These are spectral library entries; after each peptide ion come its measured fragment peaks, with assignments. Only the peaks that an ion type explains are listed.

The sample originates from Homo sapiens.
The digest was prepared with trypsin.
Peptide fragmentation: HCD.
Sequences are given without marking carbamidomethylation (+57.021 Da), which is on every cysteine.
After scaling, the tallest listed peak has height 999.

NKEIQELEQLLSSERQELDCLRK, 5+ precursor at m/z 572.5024
picco 101.071: 148 Imm-Q
picco 102.055: 260 Imm-E
picco 129.102: 94 y1-H2O
picco 173.129: 75 int. LS-CO
picco 201.123: 49 int. LS
picco 214.155: 83 int. IQ-CO
picco 215.139: 159 int. EI-CO
picco 225.122: 59 int. EI-H2O
picco 226.119: 54 b2-NH3
picco 240.098: 180 int. QE-H2O
picco 242.150: 57 int. IQ
picco 243.136: 92 int. EI
picco 258.108: 183 int. QE
picco 288.668: 64 y4^2
picco 307.169: 81 b5^2
picco 353.182: 200 int. EIQ-H2O
picco 354.175: 120 b3-H2O
picco 371.192: 123 int. EIQ
picco 372.189: 190 b3
picco 485.273: 189 b4
picco 500.237: 49 int. EIQE
picco 507.588: 218 y12^3
picco 545.282: 204 y13^3
picco 545.617: 234 y13^3 M+1
picco 576.328: 119 y4
picco 582.978: 143 y14^3
picco 596.306: 79 b5-NH3
picco 609.325: 56 y9^2
picco 613.332: 164 b5
picco 625.662: 53 y15^3
picco 625.998: 67 y15^3 M+1
picco 668.678: 78 y16^3
picco 691.357: 119 y5
picco 717.363: 295 y11^2
picco 724.363: 60 b6-H2O
picco 725.349: 128 b6-NH3
picco 742.373: 456 b6
picco 751.872: 58 y12-H2O^2
picco 752.370: 100 y12-NH3^2
picco 760.878: 999 y12^2
picco 804.440: 55 y6
picco 808.912: 62 y13-NH3^2
picco 817.420: 581 y13^2
picco 855.458: 106 b7
picco 873.962: 294 y14^2
picco 937.990: 91 y15^2
Assignment confidence: 0.99

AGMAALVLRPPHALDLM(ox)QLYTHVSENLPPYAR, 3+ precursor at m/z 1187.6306
picco 110.072: 26 Imm-H
picco 175.120: 72 y1
picco 246.158: 40 y2
picco 260.108: 33 b3
picco 331.146: 33 b4
picco 402.182: 62 b5
picco 506.275: 73 y4
picco 515.267: 68 b6
picco 586.299: 50 y5-NH3
picco 603.329: 582 y5
picco 614.336: 54 b7
picco 631.327: 29 int. PPHALD
picco 641.834: 71 y11^2
picco 692.360: 31 y12^2
picco 716.415: 65 y6
picco 757.424: 55 b15^2
picco 773.891: 27 y13^2
picco 813.965: 29 b16^2
picco 830.454: 109 y7
picco 883.524: 339 b9
picco 887.481: 45 b17^2
picco 951.514: 83 b18^2
picco 959.501: 58 y8
picco 992.525: 26 y17-CH4SO^2
picco 1008.058: 83 b19^2
picco 1024.523: 41 y17^2
picco 1046.533: 362 y9
picco 1089.590: 47 b20^2
picco 1140.112: 27 b21^2
picco 1145.604: 167 y10
picco 1166.302: 346 p-CH4SO^3
picco 1166.633: 999 p-CH4SO^3 M+1
picco 1181.631: 45 p-H2O^3
picco 1181.962: 131 p-NH3^3
picco 1208.645: 45 b22^2
picco 1214.694: 30 b12
picco 1282.663: 141 y11
picco 1339.688: 47 y23^2
picco 1383.712: 131 y12
picco 1398.818: 27 b14
picco 1423.239: 26 b26^2
picco 1423.739: 50 b26^2 M+1
picco 1479.783: 51 b27^2
picco 1480.284: 122 b27^2 M+1
picco 1513.840: 64 b15
picco 1546.776: 100 y13
picco 1659.861: 33 y14
Assignment confidence: 0.99

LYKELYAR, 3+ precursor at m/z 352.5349
picco 136.076: 810 Imm-Y
picco 158.092: 39 y1-NH3
picco 175.119: 429 y1
picco 229.130: 55 y2-NH3
picco 246.156: 289 y2
picco 249.159: 133 a2
picco 292.165: 133 int. YK
picco 381.712: 41 y6-NH3^2
picco 387.241: 24 b3-H2O
picco 390.224: 239 y6^2
picco 392.192: 83 y3-NH3
picco 409.219: 320 y3
picco 421.208: 110 int. YKE
picco 462.752: 26 y7-H2O^2
picco 471.753: 148 y7^2
picco 506.295: 53 a4
picco 522.304: 425 y4
picco 534.288: 51 b4
picco 633.336: 126 y5-H2O
picco 651.346: 999 y5
picco 779.433: 141 y6
Assignment confidence: 0.99